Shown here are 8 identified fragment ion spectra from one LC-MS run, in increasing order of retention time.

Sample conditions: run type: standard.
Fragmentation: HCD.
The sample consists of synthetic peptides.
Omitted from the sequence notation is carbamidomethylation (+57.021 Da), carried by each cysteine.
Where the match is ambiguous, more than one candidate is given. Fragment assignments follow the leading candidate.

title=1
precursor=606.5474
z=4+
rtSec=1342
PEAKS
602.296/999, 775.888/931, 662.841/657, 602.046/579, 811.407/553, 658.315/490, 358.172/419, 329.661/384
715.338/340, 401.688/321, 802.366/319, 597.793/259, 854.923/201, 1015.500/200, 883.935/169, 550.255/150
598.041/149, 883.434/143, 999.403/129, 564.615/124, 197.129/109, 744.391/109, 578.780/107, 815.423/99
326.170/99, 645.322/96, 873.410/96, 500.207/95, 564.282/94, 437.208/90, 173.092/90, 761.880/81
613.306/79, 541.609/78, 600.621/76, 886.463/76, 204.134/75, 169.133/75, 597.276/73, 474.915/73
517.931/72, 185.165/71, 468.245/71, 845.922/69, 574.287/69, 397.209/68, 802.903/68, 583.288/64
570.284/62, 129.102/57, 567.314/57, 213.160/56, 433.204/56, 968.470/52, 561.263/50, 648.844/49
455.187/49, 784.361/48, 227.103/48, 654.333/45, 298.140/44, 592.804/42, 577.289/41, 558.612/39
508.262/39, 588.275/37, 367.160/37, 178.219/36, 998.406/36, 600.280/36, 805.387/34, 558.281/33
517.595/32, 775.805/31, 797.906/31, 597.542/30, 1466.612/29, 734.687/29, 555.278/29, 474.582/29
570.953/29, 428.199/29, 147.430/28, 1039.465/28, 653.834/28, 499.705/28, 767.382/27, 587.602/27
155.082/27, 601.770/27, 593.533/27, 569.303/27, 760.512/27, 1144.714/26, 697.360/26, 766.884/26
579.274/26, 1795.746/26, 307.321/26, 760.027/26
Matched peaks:
ion	m/z
y2	204.134
y4	433.204
y5	561.263
y6	658.315
y6(2+)	329.661
y7	715.338
y7(2+)	358.172
y8	802.366
y8(2+)	401.688
y9	873.410
y9(2+)	437.208
y11(2+)	550.255
b5	555.278
b8(2+)	428.199
b9	968.470
b11(2+)	613.306
b12(2+)	662.841
b13(3+)	474.582
b14(2+)	775.888
b14(3+)	517.595
b15(2+)	811.407
b16(2+)	854.923
b16(3+)	570.284
b17(2+)	883.434
y1-H2O	129.102
y8-H2O	784.361
b12-H2O(2+)	653.834
b12-NH3(2+)	654.333
b14-H2O(2+)	766.884
b14-NH3(2+)	767.382
b16-H2O(2+)	845.922
p-H2O(4+)	602.046
p-NH3(4+)	602.296
int(GP)	155.082
int(VP-CO)	169.133
int(VP)	197.129
int(PE)	227.103
int(PAE)	298.140
int(EVP)	326.170
int(VPEA)	397.209
int(PQND)	455.187
b17(2+) isotope	883.935
Peptide call: KPAEEENGLKEVPEASGPQNDGK [almost certain, 99%]
Backbone bonds with an ion: 13 of 22

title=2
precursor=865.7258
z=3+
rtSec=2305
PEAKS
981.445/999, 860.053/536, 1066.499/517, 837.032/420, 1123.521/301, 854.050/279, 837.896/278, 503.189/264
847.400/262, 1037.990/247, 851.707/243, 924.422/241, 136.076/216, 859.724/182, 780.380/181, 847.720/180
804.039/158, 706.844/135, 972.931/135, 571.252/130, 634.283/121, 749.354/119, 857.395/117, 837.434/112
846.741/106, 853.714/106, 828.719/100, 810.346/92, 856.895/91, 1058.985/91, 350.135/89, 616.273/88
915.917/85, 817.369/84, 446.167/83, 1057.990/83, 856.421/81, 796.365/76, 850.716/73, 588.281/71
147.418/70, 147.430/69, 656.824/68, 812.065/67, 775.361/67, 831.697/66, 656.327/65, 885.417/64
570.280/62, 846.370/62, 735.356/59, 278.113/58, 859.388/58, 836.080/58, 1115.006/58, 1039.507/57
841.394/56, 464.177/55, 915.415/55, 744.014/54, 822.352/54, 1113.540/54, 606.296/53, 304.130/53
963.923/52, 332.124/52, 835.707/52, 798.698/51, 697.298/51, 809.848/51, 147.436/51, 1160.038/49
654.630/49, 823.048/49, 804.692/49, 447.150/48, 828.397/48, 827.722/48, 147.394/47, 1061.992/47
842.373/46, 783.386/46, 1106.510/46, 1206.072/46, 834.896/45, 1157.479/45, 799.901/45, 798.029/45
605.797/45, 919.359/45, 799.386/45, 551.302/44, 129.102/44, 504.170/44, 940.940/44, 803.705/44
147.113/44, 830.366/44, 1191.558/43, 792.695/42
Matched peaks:
ion	m/z
y1	147.113
y5	697.298
y6	796.365
y9(2+)	570.280
y10(2+)	605.797
y11(2+)	656.327
y12(2+)	706.844
y13(2+)	780.380
y15(2+)	924.422
y16(2+)	981.445
y17(2+)	1037.990
y18(2+)	1066.499
y19(2+)	1123.521
y19(3+)	749.354
y20(3+)	803.705
b3	350.135
b4	464.177
b6	634.283
y1-H2O	129.102
y15-H2O(2+)	915.415
y15-NH3(2+)	915.917
y16-NH3(2+)	972.931
y18-NH3(2+)	1057.990
y19-NH3(2+)	1115.006
b3-H2O	332.124
b4-H2O	446.167
b4-NH3	447.150
b5-H2O	503.189
b5-NH3	504.170
b6-H2O	616.273
b17-H2O(2+)	940.940
p-H2O(3+)	859.724
p-NH3(3+)	860.053
int(YN)	278.113
imm Y	136.076
y10(2+) isotope	606.296
y11(2+) isotope	656.824
Peptide call: EGYNGLNQCFTTAQSKVFQCDK [almost certain, 99%]
Backbone bonds with an ion: 14 of 21

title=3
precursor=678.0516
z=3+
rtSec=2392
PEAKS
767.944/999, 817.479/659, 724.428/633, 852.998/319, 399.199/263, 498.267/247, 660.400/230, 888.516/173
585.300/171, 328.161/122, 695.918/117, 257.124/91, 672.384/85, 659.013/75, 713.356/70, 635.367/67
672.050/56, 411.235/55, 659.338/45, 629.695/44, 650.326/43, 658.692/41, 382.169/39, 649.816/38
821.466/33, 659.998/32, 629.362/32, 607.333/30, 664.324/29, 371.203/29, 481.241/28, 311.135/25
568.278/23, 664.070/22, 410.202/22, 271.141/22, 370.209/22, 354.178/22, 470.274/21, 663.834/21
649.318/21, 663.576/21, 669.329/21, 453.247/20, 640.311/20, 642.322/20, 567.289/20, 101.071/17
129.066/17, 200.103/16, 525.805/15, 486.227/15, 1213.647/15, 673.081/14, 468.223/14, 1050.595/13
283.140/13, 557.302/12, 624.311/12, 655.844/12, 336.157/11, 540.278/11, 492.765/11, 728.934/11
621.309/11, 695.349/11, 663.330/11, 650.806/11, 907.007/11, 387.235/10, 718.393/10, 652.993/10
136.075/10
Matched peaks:
ion	m/z
y14(2+)	660.400
y15(2+)	695.918
y16(2+)	724.428
y17(2+)	767.944
y18(2+)	817.479
y19(2+)	852.998
y20(2+)	888.516
y21(3+)	635.367
b2	129.066
b3	257.124
b4	328.161
b5	399.199
b6	498.267
b7	585.300
b8	642.322
b9	713.356
b4-NH3	311.135
b5-NH3	382.169
b6-NH3	481.241
b7-H2O	567.289
b7-NH3	568.278
b8-H2O	624.311
b9-H2O	695.349
a2	101.071
a5	371.203
a6	470.274
a7	557.302
p-H2O(3+)	672.050
int(AQ)	200.103
int(AQA)	271.141
int(GAPG)	283.140
int(QAAV)	370.209
p-H2O(3+) isotope	672.384
Peptide call: GAQAAVSGAPGGLLRGAPGLGVR [highly likely, 90%]
Backbone bonds with an ion: 8 of 22

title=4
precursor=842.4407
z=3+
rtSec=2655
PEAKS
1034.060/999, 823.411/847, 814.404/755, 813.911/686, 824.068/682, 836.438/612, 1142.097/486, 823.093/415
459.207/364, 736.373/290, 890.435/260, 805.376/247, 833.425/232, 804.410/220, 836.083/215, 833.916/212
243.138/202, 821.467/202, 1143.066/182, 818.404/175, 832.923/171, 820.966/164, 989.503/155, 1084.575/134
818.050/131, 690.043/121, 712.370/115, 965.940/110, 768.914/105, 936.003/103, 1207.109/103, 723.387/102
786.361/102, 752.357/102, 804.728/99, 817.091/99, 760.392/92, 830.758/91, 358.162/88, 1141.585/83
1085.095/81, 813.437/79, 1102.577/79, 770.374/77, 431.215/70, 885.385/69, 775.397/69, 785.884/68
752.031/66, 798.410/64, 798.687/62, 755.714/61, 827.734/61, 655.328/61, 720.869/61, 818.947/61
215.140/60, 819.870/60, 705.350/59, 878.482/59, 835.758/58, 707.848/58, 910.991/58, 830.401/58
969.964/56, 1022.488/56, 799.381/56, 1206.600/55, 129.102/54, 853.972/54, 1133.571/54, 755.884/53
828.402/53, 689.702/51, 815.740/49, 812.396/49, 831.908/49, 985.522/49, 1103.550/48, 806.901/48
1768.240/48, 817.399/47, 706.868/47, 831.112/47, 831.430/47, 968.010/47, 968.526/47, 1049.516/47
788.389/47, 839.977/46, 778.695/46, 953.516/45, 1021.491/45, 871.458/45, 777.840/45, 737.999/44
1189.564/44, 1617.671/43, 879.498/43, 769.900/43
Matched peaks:
ion	m/z
y6	705.350
y8	890.435
y9	989.503
y10	1102.577
y15(2+)	820.966
y16(2+)	878.482
y17(2+)	936.003
y18(2+)	985.522
y19(2+)	1034.060
y20(2+)	1084.575
y20(3+)	723.387
y21(2+)	1142.097
y22(2+)	1206.600
b2	243.138
b3	358.162
b4	459.207
b6	655.328
b8	885.385
b13(2+)	712.370
b14(2+)	768.914
b16(2+)	853.972
b17(2+)	910.991
b18(2+)	968.010
y21-NH3(2+)	1133.571
b7-H2O	752.357
b14-NH3(2+)	760.392
a2	215.140
a4	431.215
p-H2O(3+)	836.438
y15(2+) isotope	821.467
y22(2+) isotope	1207.109
Peptide call: IEDTPVDDPSLKILVANNSDTLR [almost certain, 99%]
Backbone bonds with an ion: 14 of 22

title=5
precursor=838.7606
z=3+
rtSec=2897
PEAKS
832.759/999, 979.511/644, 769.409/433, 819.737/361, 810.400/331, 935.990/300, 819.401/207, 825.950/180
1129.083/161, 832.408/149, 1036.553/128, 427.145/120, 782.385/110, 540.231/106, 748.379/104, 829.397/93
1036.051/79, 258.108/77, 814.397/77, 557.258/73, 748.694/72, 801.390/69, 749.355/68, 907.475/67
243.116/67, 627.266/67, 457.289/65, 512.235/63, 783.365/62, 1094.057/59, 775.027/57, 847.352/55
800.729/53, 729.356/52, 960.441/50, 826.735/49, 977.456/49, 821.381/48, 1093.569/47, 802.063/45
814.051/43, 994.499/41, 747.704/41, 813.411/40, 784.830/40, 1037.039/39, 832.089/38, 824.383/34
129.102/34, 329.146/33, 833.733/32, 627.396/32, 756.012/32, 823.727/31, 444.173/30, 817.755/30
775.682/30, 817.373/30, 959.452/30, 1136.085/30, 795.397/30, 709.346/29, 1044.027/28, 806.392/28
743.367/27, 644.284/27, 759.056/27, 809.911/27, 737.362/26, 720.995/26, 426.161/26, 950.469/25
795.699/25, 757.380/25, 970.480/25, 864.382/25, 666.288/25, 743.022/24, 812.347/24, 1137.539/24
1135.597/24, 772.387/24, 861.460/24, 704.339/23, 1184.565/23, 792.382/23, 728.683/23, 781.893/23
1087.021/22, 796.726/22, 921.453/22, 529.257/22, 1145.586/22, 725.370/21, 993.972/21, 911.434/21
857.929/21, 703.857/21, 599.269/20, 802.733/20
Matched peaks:
ion	m/z
y4	457.289
y6	627.396
y14(2+)	769.409
y15(2+)	825.950
y16(2+)	907.475
y17(2+)	935.990
y18(2+)	979.511
y19(2+)	1036.051
y20(2+)	1093.569
y21(2+)	1129.083
b2	258.108
b3	329.146
b4	444.173
b5	557.258
b6	644.284
b8	864.382
b9	977.456
b4-H2O	426.161
b4-NH3	427.145
b5-NH3	540.231
b6-NH3	627.266
b8-NH3	847.352
b9-H2O	959.452
b9-NH3	960.441
a5	529.257
p-H2O(3+)	832.759
y19(2+) isotope	1036.553
Peptide call: QEADISGYIPNGEWDLVGIPGKR [highly likely, 90%]
Backbone bonds with an ion: 10 of 22

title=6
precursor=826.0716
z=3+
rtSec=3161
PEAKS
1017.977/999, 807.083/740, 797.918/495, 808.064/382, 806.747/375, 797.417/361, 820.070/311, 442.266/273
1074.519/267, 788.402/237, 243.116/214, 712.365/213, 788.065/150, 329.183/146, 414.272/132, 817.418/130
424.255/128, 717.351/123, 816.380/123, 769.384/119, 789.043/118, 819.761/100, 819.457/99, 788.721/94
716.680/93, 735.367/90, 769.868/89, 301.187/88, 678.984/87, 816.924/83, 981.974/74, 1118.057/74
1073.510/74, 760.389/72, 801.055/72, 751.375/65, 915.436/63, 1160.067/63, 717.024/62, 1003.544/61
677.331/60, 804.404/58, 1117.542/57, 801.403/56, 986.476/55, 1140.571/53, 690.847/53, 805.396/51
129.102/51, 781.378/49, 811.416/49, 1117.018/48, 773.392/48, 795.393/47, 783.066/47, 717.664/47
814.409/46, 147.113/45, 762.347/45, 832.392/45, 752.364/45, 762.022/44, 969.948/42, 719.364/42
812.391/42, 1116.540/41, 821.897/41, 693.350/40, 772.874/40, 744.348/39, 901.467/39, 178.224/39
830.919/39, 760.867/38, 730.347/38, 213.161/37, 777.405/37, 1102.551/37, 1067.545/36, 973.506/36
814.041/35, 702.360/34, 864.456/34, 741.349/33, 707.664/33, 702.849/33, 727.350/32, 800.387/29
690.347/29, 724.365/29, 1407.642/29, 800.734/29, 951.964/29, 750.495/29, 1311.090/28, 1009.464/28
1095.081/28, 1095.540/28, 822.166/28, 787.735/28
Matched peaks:
ion	m/z
y1	147.113
y6	816.380
y7	915.436
y8	986.476
y9	1073.510
y18(2+)	1017.977
y19(2+)	1074.519
b4	329.183
b5	442.266
b11	1117.542
b14(2+)	702.360
b16(2+)	781.378
b17(2+)	830.919
y1-H2O	129.102
y18-NH3(2+)	1009.464
b5-H2O	424.255
b8-NH3	797.417
b14-H2O(2+)	693.350
b16-NH3(2+)	772.874
a4	301.187
a5	414.272
p-H2O(3+)	820.070
Peptide call: GTGLLPFQGMDKSASAVCNFFTK [highly likely, 90%]
Backbone bonds with an ion: 8 of 22

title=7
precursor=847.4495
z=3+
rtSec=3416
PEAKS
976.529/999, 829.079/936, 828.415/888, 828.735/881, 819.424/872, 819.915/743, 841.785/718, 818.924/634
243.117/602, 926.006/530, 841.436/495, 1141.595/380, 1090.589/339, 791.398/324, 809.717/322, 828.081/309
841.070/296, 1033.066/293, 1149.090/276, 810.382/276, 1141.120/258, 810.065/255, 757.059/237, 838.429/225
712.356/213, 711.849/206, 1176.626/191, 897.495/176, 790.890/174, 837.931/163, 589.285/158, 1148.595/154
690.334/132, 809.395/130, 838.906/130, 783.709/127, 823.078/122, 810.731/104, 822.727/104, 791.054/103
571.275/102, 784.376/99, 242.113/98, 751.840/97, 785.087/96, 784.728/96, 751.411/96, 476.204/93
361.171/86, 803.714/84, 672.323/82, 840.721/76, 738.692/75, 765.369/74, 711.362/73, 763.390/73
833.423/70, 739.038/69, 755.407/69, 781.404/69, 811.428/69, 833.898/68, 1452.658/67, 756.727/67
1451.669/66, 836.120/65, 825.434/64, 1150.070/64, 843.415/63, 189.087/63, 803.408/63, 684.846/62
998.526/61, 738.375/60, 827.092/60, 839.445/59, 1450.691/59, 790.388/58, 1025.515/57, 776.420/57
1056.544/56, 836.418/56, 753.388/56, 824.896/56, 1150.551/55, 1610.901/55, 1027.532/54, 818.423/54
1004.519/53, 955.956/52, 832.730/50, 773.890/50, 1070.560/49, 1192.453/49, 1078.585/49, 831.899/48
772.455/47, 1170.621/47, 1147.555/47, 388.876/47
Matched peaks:
ion	m/z
y6	738.375
y7	809.395
y15(2+)	897.495
y16(2+)	926.006
y17(2+)	976.529
y18(2+)	1033.066
y19(2+)	1090.589
y20(2+)	1141.120
y21(2+)	1176.626
b2	189.087
b4	361.171
b5	476.204
b6	589.285
b7	690.334
b11	1070.560
y7-H2O	791.398
b3-H2O	242.113
b6-H2O	571.275
b7-H2O	672.323
p-H2O(3+)	841.436
p-NH3(3+)	841.785
Peptide call: STATDITGPIILQTYRAIADYEK [highly likely, 90%]
Backbone bonds with an ion: 10 of 22

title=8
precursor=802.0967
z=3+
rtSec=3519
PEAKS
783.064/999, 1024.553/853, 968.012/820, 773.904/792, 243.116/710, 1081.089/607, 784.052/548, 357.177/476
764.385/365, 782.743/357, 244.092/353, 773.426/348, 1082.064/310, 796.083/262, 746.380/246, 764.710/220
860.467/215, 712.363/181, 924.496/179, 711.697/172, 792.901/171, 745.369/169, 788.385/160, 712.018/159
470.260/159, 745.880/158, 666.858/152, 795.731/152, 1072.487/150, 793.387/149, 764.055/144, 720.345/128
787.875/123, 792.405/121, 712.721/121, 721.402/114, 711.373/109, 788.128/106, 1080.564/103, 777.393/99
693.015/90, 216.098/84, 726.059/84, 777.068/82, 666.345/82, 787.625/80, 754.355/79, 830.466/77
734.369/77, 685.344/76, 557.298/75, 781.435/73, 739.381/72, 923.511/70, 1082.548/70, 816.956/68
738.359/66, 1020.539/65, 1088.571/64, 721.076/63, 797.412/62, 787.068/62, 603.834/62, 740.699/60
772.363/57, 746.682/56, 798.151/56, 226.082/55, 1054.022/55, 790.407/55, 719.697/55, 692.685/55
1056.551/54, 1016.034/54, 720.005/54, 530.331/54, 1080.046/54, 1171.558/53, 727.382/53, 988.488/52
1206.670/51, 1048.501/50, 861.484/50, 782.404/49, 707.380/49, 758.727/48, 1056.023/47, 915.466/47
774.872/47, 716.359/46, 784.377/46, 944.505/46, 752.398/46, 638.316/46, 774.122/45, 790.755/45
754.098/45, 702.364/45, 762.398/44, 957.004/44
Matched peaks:
ion	m/z
y15(2+)	781.435
y16(2+)	816.956
y17(2+)	860.467
y18(2+)	924.496
y19(2+)	968.012
y20(2+)	1024.553
y21(2+)	1081.089
b2	244.092
b3	357.177
b4	470.260
b5	557.298
b6	685.344
y20-NH3(2+)	1016.034
b2-H2O	226.082
a2	216.098
p-H2O(3+)	796.083
Peptide call: NEILSQSAVQVLVGAAESFGEKK [highly likely, 90%]
Backbone bonds with an ion: 7 of 22